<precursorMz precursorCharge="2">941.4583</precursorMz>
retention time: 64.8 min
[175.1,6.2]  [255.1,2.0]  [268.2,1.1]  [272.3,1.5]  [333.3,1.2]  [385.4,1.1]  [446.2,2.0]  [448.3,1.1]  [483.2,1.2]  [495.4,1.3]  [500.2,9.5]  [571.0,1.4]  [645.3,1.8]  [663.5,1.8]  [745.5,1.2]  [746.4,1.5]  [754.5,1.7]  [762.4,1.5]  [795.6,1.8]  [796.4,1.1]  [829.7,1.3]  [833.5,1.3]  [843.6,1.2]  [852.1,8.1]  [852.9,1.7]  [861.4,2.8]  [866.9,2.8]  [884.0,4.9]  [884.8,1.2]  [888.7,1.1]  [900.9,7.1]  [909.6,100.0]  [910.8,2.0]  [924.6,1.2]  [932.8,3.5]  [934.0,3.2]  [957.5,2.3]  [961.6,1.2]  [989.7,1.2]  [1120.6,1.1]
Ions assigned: 175.1 = y(1) +R; 446.2 = y(4) +AAE; 746.4 = y(7) +TAQ; 884.0 = y(15)++; 500.2 = b(4); 861.4 = b(7) +YVV; 255.1 = b(2)-NH3
Best match: DRLDYVVQM[Oxidation]TAQAAER (99%)
Molecular formula: C78H128N24O28S; Mass error: -1.6 ppm; Bond coverage: 6 of 15

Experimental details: Conditions of this sample: organism: Salmonella enterica serovar Typhimurium; material: cells; medium: M9CA medium with glucose. The protease here was trypsin. Instrument | Orbitrap Fusion Lumos. Expect fragment mass errors of up to 0.5 m/z.